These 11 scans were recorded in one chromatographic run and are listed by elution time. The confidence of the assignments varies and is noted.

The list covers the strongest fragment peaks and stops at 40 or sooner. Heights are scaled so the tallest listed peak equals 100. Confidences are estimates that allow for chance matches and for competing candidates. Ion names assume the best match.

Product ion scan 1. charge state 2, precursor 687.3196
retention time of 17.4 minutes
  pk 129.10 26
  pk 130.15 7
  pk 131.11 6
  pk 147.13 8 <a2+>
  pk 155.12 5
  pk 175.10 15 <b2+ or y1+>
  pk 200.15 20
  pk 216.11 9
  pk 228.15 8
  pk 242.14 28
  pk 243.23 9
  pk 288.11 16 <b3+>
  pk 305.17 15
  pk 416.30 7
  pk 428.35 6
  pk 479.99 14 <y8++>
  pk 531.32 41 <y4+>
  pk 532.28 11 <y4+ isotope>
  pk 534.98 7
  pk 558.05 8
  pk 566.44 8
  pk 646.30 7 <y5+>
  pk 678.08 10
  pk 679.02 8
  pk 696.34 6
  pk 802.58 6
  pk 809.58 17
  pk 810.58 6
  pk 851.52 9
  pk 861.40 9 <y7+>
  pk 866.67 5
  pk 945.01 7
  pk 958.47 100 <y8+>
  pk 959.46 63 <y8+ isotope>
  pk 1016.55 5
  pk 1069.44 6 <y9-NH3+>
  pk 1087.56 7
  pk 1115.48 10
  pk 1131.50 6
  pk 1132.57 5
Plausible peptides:
  ACLQPSQDPQMR - 0.90

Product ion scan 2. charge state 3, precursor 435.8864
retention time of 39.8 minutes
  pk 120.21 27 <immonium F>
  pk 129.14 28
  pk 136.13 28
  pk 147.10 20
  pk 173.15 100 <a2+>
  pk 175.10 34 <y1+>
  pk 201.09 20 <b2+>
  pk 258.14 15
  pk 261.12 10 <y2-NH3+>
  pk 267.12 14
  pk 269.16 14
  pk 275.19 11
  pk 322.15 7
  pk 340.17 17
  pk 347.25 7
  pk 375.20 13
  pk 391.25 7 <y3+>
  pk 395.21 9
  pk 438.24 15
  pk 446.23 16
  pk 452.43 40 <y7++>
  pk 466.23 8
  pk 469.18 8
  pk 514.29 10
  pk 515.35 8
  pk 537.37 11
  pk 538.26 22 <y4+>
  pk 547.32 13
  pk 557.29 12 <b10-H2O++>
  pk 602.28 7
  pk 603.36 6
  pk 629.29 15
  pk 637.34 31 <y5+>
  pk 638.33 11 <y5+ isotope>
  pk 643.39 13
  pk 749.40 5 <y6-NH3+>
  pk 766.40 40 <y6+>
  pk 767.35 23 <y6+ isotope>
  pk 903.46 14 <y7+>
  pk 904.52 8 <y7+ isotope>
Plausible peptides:
  TVAMHEVFLCR - 0.90

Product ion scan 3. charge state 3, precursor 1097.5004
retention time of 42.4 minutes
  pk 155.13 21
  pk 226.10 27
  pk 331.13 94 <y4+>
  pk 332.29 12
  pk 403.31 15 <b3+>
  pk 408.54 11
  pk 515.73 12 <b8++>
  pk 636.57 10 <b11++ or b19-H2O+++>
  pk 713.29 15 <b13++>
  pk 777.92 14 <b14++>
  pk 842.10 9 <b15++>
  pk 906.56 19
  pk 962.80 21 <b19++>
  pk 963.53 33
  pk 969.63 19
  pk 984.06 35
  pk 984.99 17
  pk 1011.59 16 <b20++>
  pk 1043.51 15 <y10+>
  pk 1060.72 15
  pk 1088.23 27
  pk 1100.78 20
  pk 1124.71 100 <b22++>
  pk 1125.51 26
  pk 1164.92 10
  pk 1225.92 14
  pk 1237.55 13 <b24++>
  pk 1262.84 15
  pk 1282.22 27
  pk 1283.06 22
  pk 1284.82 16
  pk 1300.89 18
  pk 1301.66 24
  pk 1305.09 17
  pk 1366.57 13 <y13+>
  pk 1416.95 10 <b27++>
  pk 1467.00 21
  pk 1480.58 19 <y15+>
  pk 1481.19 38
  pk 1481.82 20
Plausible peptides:
  RMDEQRVDLAGGPEQGAGGPPEPQQQCQPGAS - 0.90

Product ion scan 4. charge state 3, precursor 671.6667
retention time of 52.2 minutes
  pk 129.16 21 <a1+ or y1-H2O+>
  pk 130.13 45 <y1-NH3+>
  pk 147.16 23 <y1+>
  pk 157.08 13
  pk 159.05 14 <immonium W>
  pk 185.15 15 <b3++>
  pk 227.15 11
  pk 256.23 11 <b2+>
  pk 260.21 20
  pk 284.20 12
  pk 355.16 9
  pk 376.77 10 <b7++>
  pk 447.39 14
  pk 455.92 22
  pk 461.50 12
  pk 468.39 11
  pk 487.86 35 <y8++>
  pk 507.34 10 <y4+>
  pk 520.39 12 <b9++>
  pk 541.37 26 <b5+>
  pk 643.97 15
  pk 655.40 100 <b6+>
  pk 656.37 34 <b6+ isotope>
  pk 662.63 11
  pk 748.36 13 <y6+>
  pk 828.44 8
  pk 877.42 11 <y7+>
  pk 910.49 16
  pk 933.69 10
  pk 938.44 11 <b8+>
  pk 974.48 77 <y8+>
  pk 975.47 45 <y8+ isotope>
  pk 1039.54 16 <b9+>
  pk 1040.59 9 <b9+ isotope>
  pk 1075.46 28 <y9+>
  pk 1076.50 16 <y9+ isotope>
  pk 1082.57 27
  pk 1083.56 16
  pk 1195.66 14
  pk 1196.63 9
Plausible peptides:
  RVIGDNPWTPEQLEQCK - 0.90

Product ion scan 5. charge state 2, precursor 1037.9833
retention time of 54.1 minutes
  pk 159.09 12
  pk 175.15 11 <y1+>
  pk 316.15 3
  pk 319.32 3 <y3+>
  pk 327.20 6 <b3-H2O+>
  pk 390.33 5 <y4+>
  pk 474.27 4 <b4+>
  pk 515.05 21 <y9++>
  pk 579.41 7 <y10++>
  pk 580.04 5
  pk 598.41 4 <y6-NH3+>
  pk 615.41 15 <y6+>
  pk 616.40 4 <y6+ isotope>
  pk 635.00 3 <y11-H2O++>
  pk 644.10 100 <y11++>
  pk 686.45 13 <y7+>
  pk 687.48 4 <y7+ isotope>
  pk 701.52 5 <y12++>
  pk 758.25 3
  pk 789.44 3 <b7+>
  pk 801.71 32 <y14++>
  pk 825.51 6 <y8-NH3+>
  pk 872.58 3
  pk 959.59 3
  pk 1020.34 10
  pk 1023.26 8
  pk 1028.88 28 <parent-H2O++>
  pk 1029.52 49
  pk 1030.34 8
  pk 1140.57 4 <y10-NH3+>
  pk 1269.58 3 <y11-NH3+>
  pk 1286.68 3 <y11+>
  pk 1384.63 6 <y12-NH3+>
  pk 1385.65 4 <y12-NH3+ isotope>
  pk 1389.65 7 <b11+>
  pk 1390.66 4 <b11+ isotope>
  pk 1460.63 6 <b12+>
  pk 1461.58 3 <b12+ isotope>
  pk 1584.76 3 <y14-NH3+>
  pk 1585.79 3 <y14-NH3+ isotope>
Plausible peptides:
  ASWESLDEEWRAPQAGSR - 0.99

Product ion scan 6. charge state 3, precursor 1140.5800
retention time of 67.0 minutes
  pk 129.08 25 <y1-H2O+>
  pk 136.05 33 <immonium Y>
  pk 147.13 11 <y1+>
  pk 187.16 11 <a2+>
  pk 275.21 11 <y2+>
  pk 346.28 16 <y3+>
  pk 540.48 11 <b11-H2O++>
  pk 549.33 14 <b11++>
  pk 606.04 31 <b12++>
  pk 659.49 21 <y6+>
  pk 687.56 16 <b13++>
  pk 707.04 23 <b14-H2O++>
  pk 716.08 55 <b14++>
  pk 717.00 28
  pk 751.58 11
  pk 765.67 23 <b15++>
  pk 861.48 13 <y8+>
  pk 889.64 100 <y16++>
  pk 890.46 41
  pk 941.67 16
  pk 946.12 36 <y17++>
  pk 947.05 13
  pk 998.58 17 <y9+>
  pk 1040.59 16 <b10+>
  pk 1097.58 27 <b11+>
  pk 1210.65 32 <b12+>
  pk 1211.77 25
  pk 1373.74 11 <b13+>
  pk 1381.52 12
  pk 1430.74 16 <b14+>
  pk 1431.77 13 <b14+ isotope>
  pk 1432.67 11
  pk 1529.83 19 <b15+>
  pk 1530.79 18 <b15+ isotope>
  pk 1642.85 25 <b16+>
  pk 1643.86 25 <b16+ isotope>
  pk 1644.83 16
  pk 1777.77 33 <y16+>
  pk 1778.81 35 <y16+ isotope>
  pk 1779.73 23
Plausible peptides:
  TLSALRSPDVGLYGVIPECGETYHSDLAEAKK - 0.90

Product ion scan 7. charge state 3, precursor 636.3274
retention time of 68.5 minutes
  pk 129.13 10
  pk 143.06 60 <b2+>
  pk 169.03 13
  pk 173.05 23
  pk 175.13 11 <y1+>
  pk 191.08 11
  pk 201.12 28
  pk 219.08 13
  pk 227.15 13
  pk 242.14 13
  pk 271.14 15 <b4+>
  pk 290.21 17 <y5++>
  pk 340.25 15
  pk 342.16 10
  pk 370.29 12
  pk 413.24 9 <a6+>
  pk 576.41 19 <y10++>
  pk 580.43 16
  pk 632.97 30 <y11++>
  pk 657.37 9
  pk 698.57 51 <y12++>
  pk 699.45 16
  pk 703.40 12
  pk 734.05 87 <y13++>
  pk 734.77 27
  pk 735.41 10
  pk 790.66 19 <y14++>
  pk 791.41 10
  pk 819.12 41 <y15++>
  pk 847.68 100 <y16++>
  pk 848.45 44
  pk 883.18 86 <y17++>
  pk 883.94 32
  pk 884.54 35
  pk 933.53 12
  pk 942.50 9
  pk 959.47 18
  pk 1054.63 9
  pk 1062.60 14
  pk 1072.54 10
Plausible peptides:
  AAAGGLAMLTSMRPTLCSR - 0.90

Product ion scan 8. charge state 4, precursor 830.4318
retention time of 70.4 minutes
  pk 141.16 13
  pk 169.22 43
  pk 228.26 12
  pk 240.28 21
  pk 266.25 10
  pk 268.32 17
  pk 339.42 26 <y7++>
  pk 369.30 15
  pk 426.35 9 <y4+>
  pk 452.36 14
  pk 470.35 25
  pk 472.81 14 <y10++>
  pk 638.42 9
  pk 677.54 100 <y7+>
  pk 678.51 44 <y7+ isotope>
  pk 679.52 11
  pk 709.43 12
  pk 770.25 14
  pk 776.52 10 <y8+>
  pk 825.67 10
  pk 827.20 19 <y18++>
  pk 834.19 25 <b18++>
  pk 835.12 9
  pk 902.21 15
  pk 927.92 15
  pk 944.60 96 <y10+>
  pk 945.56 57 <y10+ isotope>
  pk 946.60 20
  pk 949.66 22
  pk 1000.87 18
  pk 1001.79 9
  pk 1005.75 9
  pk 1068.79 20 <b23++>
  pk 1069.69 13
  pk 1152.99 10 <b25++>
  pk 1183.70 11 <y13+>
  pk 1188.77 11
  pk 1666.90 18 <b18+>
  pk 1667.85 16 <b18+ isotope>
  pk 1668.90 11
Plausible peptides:
  GAPSPGVLGPHASEPQLAPPACTPAAPAVPGPPGPR - 0.60

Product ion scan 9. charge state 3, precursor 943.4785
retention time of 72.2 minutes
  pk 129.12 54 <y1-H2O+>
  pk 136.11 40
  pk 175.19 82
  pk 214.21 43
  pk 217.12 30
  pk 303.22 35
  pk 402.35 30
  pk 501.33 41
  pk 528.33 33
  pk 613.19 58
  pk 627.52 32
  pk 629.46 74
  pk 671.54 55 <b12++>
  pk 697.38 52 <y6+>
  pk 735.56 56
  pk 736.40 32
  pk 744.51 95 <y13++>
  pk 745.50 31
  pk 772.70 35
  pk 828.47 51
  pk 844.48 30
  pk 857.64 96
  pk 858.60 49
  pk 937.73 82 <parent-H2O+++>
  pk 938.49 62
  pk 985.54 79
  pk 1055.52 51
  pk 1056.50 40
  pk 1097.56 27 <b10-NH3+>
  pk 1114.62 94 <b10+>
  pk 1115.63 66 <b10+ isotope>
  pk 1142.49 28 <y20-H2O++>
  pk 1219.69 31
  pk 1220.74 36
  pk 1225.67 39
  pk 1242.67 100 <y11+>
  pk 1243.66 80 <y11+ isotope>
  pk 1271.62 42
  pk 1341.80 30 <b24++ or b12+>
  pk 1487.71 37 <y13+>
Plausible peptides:
  QADIVTFPEINLMNESSELHTQLAK - 0.45

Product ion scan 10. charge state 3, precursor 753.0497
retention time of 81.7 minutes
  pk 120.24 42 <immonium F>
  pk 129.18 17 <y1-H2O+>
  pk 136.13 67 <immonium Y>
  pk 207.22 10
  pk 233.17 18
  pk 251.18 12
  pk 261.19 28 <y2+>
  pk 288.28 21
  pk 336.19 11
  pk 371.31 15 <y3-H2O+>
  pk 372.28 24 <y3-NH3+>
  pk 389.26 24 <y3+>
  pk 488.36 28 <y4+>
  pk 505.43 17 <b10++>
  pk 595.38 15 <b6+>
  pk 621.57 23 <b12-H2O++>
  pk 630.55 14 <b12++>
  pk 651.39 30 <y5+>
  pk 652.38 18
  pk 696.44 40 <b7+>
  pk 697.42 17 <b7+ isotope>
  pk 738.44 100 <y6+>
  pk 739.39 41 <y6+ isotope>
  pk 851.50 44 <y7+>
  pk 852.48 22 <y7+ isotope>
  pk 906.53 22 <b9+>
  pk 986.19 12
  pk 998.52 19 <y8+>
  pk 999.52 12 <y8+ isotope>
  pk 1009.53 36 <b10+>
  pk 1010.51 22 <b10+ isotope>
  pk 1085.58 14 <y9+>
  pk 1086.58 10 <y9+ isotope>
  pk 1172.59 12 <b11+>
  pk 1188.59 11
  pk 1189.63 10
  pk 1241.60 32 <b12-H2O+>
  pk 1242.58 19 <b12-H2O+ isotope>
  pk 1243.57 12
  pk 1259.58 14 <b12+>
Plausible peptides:
  LSGSHLTPLCYSFISYVQNK - 0.90

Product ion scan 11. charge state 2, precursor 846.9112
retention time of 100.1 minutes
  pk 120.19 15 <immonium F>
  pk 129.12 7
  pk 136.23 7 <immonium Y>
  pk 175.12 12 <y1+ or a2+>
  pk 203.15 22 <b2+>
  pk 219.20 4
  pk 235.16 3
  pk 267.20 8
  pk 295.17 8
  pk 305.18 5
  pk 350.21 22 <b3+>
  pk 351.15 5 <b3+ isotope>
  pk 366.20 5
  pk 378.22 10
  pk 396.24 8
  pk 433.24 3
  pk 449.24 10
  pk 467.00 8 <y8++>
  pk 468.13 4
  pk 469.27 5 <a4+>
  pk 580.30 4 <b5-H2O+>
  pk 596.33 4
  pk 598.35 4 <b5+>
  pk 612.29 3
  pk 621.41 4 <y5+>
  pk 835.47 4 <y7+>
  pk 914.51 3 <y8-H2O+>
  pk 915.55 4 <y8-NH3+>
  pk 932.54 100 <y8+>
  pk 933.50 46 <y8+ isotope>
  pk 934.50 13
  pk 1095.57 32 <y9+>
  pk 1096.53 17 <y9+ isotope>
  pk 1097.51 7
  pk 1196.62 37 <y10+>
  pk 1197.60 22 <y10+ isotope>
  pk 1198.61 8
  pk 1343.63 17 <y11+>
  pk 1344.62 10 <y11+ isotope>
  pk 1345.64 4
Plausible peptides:
  MAFFTYPTLTEICR - 0.90

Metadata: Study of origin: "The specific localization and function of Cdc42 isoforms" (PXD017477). Source species: Homo sapiens. The study asks whether the two splice isoforms of CDC42, the ubiquitous (CDC42u) and the brain isoform (CDC42b), bind different partners. GFP-tagged constitutively active forms of each isoform, and a GFP-only control, were expressed in HEK cells and pulled down with GFP-Trap beads. Co-precipitated proteins were identified by LC-MS/MS with 4 replicates per condition. Conditions of this sample: strain: HEK; material: cell lysate; extract: GFP-Trap immunoprecipitation, on-bead trypsin/LysC digest; time: 2 days after transfection. Enzyme: trypsin. Fragmentation by HCD; spectra measured on Orbitrap Fusion. Low-resolution MS/MS; allow 0.5 m/z on fragment masses.